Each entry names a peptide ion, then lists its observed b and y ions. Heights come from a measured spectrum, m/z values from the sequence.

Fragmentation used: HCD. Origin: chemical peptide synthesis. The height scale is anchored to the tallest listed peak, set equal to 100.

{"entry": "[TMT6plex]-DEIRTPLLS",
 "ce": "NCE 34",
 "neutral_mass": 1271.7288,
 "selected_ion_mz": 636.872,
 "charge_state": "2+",
 "Mz": [219.134, 345.197, 372.216, 422.740, 429.271, 474.240, 527.808, 584.350, 587.324, 799.504, 928.546],
 "h": [20, 50, 40, 20, 10, 40, 60, 100, 10, 30, 20],
 "ann": ["y2", "b1", "b4²⁺", "b5²⁺", "y4", "b2", "b7²⁺", "b8²⁺", "b3", "y7", "y8"]}

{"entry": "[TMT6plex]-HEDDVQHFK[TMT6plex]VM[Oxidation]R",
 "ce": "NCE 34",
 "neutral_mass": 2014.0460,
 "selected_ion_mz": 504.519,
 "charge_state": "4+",
 "Mz": [175.119, 184.118, 248.639, 306.153, 322.154, 354.874, 363.666, 364.175, 367.229, 389.744, 413.201, 421.223, 430.583, 463.278, 468.926, 477.230, 496.272, 507.268, 531.808, 545.759, 565.307, 595.837, 611.299, 614.319, 619.294, 645.371, 702.885, 726.326, 760.398, 824.919, 825.394, 953.453],
 "h": [11, 4, 6, 26, 1, 19, 100, 29, 20, 9, 14, 1, 16, 38, 11, 11, 9, 3, 69, 9, 3, 28, 17, 3, 1, 3, 3, 62, 2, 2, 18, 13],
 "ann": ["y1", "b1²⁺", "b2²⁺", "b3²⁺", "y2", "y6³⁺", "b4²⁺", "b7³⁺", "b1", "y4²⁺", "b5²⁺", "y3", "y8³⁺", "y5²⁺", "y9³⁺", "b6²⁺", "b2", "y10³⁺", "y6²⁺", "b7²⁺", "b10³⁺", "y7²⁺", "b3", "b11³⁺", "b8²⁺", "y8²⁺", "y9²⁺", "b4", "y10²⁺", "y11²⁺", "b5", "b6"]}

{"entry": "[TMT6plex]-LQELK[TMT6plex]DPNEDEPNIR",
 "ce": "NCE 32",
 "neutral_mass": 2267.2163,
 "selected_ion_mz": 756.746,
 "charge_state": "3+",
 "Mz": [175.119, 288.203, 343.254, 471.313, 499.299, 535.852, 593.366, 600.355, 628.341, 698.914, 713.440, 743.368, 763.435, 820.948, 834.941, 885.470, 963.492, 991.018, 1047.560, 1083.506],
 "h": [11, 2, 9, 5, 26, 7, 100, 7, 28, 4, 4, 4, 4, 23, 4, 12, 2, 4, 4, 39],
 "ann": ["y1", "y2", "b1", "b2", "y4", "b5²⁺", "b6²⁺", "b3", "y5", "b8²⁺", "b4", "y6", "b9²⁺", "b10²⁺", "y12²⁺", "b11²⁺", "y14²⁺", "b13²⁺", "b14²⁺", "y9"]}

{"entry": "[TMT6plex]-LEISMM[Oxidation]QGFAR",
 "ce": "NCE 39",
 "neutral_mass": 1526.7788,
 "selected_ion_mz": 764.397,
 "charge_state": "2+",
 "Mz": [175.119, 246.156, 343.254, 393.224, 450.246, 472.297, 578.305, 585.381, 672.413, 803.453, 950.489],
 "h": [72, 9, 72, 11, 15, 100, 17, 44, 60, 37, 3],
 "ann": ["y1", "y2", "b1", "y3", "y4", "b2", "y5", "b3", "b4", "b5", "b6"]}

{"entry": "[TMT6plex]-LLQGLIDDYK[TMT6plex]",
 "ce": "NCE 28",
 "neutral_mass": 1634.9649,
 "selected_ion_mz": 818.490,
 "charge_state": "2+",
 "Mz": [343.254, 376.276, 456.338, 539.339, 584.397, 641.418, 654.366, 754.502, 769.393, 867.586, 882.477, 982.613, 995.561, 1052.583, 1097.640, 1180.641, 1260.704, 1293.725],
 "h": [42, 20, 37, 100, 33, 9, 40, 19, 18, 15, 17, 24, 4, 19, 41, 11, 3, 12],
 "ann": ["b1", "y1", "b2", "y2", "b3", "b4", "y3", "b5", "y4", "b6", "y5", "b7", "y6", "y7", "b8", "y8", "b9", "y9"]}

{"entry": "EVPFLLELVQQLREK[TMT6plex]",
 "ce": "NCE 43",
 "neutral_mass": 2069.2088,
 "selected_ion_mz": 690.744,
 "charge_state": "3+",
 "Mz": [229.118, 253.163, 326.171, 331.213, 376.276, 387.755, 451.785, 505.318, 515.814, 565.348, 621.890, 661.419, 686.411, 742.954, 774.503, 783.456, 799.496, 873.030, 902.562, 921.556, 1030.621, 1129.689, 1242.773, 1371.816, 1484.900, 1597.984],
 "h": [19, 17, 4, 25, 96, 8, 11, 60, 23, 49, 75, 9, 94, 100, 30, 11, 64, 26, 26, 9, 45, 38, 25, 21, 15, 6],
 "ann": ["b2", "y2²⁺", "b3", "y3²⁺", "y1", "y4²⁺", "y5²⁺", "y2", "y6²⁺", "y7²⁺", "y8²⁺", "y3", "y9²⁺", "y10²⁺", "y4", "b13²⁺", "y11²⁺", "y12²⁺", "y5", "y13²⁺", "y6", "y7", "y8", "y9", "y10", "y11"]}

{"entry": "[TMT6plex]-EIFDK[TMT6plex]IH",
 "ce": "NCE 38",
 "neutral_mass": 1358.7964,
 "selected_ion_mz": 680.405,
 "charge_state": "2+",
 "Mz": [156.077, 269.161, 359.213, 444.761, 472.297, 501.303, 546.329, 602.871, 619.365, 626.419, 734.392, 741.446, 888.514, 1001.598, 1091.650],
 "h": [81, 9, 93, 12, 40, 4, 87, 80, 23, 64, 100, 17, 23, 23, 7],
 "ann": ["y1", "y2", "b1", "y5²⁺", "b2", "y6²⁺", "b5²⁺", "b6²⁺", "b3", "y3", "b4", "y4", "y5", "y6", "b5"]}

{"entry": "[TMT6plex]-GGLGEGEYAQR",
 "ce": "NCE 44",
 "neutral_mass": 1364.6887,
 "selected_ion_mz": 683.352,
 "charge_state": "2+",
 "Mz": [175.119, 287.192, 303.178, 344.213, 374.215, 457.297, 514.319, 537.278, 643.361, 666.321, 700.383, 723.342, 829.425, 852.385, 909.406, 992.489, 1022.490, 1063.526, 1079.512],
 "h": [87, 19, 12, 30, 13, 27, 29, 39, 36, 3, 40, 33, 100, 3, 13, 21, 4, 7, 8],
 "ann": ["y1", "b1", "y2", "b2", "y3", "b3", "b4", "y4", "b5", "y5", "b6", "y6", "b7", "y7", "y8", "b8", "y9", "b9", "y10"]}

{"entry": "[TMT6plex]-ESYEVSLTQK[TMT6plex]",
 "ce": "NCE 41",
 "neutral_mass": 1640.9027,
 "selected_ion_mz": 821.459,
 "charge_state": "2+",
 "Mz": [359.213, 376.276, 446.245, 504.334, 605.382, 609.308, 718.466, 738.351, 805.498, 837.419, 904.567, 924.451, 1033.609, 1037.535, 1138.583, 1283.704],
 "h": [52, 36, 53, 27, 26, 36, 10, 100, 20, 34, 6, 33, 5, 5, 4, 3],
 "ann": ["b1", "y1", "b2", "y2", "y3", "b3", "y4", "b4", "y5", "b5", "y6", "b6", "y7", "b7", "b8", "y9"]}

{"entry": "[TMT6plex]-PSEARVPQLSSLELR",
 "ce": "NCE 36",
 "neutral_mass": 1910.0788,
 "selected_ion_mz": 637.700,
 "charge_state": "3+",
 "Mz": [175.119, 288.203, 385.722, 414.255, 417.246, 435.256, 483.782, 521.798, 530.330, 543.298, 547.811, 571.332, 604.353, 614.335, 617.362, 647.869, 649.383, 684.902, 691.385, 704.394, 747.927, 749.423, 770.436, 792.939, 812.449, 817.478, 868.991, 869.504, 945.536, 1042.589, 1094.616, 1141.658],
 "h": [40, 88, 31, 4, 2, 5, 1, 8, 2, 27, 9, 1, 4, 6, 6, 7, 2, 40, 26, 18, 25, 2, 2, 6, 100, 17, 25, 19, 8, 43, 1, 9],
 "ann": ["y1", "y2", "b5²⁺", "b2", "y3", "b6²⁺", "b7²⁺", "y9²⁺", "y4", "b3", "b8²⁺", "y10²⁺", "b9²⁺", "b4", "y5", "b10²⁺", "y11²⁺", "y12²⁺", "b11²⁺", "y6", "b12²⁺", "y13²⁺", "b5", "y14²⁺", "b13²⁺", "y7", "b14²⁺", "b6", "y8", "y9", "b8", "y10"]}

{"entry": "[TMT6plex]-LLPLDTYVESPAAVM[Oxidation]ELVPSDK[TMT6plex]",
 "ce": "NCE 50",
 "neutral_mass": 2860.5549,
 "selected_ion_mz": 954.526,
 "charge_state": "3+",
 "Mz": [343.254, 376.276, 456.338, 491.303, 553.391, 578.335, 666.475, 675.387, 774.456, 781.502, 882.550, 1045.613, 1144.682, 1273.724, 1360.756],
 "h": [96, 59, 100, 8, 3, 16, 17, 62, 7, 63, 43, 25, 9, 7, 3],
 "ann": ["b1", "y1", "b2", "y2", "b3", "y3", "b4", "y4", "y5", "b5", "b6", "b7", "b8", "b9", "b10"]}

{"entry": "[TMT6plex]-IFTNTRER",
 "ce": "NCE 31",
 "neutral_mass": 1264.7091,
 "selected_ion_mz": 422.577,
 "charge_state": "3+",
 "Mz": [175.119, 281.159, 304.162, 338.180, 343.254, 388.704, 462.238, 481.785, 490.323, 546.306, 561.310, 591.370, 675.353, 705.413, 776.401, 806.461, 923.469],
 "h": [100, 6, 14, 5, 38, 4, 20, 14, 39, 23, 3, 17, 2, 8, 3, 4, 5],
 "ann": ["y1", "y4²⁺", "y2", "y5²⁺", "b1", "y6²⁺", "y7²⁺", "b6²⁺", "b2", "b7²⁺", "y4", "b3", "y5", "b4", "y6", "b5", "y7"]}